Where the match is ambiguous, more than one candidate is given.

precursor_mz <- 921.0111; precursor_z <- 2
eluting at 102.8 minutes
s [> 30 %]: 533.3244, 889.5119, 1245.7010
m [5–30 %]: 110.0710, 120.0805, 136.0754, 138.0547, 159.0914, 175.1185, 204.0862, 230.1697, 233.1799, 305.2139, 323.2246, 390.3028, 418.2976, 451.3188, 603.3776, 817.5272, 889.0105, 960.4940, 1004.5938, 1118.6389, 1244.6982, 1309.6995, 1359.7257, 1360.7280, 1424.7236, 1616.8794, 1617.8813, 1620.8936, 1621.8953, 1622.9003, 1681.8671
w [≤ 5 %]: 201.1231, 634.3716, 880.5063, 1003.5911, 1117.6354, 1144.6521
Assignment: [+304.2071]-IN[+0.9840]TGM[+15.9949]ADILVVFAR
Probability correct: 75%
Observed mass: 1840.008 Da
Ion assignments:
120.0805 imm. F
175.1185 y1
305.2139 cleaved tag
390.3028 a1
418.2976 b1
533.3244 b2
634.3716 b3
817.5272 y7
889.0105 precursor-CH4SO++
960.4940 b7-CH4SO
1003.5911 y9
1244.6982 y12-CH4SO
1359.7257 y13-CH4SO

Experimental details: Material from Homo sapiens was analysed. The peptides come from proteins digested with trypsin. Which instrument and fragmentation? Orbitrap Exploris 480 and HCD.